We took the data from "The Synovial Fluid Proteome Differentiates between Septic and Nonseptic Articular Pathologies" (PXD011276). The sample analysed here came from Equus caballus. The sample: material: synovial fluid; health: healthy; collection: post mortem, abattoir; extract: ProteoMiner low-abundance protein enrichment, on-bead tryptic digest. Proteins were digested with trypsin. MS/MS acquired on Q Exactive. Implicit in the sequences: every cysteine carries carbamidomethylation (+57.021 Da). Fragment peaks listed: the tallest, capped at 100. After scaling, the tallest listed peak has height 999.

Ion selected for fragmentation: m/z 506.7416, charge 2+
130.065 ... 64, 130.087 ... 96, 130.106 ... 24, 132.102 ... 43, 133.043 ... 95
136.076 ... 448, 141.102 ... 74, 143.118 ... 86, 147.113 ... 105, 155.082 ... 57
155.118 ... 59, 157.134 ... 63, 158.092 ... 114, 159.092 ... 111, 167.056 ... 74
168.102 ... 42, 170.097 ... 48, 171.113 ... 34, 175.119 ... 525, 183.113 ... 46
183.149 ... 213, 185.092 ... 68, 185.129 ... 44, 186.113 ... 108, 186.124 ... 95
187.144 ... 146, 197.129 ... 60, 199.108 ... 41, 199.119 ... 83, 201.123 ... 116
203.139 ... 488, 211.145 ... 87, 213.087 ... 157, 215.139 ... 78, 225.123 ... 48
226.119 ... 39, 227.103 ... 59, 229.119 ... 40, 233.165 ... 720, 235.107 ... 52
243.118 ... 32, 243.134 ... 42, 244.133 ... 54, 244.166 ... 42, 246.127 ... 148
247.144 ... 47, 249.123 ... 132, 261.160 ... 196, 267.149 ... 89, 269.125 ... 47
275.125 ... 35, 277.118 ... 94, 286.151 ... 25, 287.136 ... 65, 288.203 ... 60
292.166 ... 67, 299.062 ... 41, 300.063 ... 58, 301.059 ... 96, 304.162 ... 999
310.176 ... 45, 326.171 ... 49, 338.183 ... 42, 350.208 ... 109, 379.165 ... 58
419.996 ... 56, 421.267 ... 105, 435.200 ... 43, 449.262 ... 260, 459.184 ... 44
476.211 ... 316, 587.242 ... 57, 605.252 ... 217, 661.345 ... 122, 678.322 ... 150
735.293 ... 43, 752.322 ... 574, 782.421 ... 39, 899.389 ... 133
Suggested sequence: LFFEGDER
How sure: high
Modifications: none
Molecular formula: C46H65N11O15
Mass error: +2.5 ppm
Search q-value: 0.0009
From protein: Hormone-sensitive lipase (LIPE, A0A5F5PSX1)
Organism: Equus caballus
Residues the ladder does not order: G5-D6
Fragment annotation:
- y1+, 175.119
- y2+, 304.162
- y4+, 476.211
- y5+, 605.252
- y6+, 752.322
- y7+, 899.389
- b2+, 261.160
- y1-NH3+, 158.092
- y2-H2O+, 286.151
- y2-NH3+, 287.136
- y4-NH3+, 459.184
- y5-H2O+, 587.242
- y6-NH3+, 735.293
- a2+, 233.165
- int FE-CO, 249.123
- int FE, 277.118